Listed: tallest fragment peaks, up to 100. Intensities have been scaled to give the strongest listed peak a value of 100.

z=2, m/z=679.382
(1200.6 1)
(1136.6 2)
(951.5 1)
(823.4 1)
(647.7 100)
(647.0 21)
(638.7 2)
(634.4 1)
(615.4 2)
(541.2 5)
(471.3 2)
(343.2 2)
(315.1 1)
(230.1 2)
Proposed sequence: [+229.1629]-IQYGGSM[+15.9949]K[+229.1629] - 90%
Mods: a TMT 6/10/11-plex tag on the N-terminus, oxidation on M7 and a TMT 6/10/11-plex tag on K8
Formula: C54[13C]8H102N12[15N]2O17S
Monoisotopic mass: 1356.7477 Da
Bond coverage: 3 of 7
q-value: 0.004
Stretches of unproven order: G4-K8
Peak annotations:
b1	343.2
b2	471.3
b3	634.4

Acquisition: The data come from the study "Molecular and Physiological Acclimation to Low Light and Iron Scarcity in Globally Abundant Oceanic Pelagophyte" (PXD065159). The sample under study is from Pelagomonas calceolata. Peptides were generated by digestion with trypsin. Precursors were fragmented using CID; instrument: LTQ Orbitrap Velos. Fragment masses are of low resolution, good to about 0.5 m/z.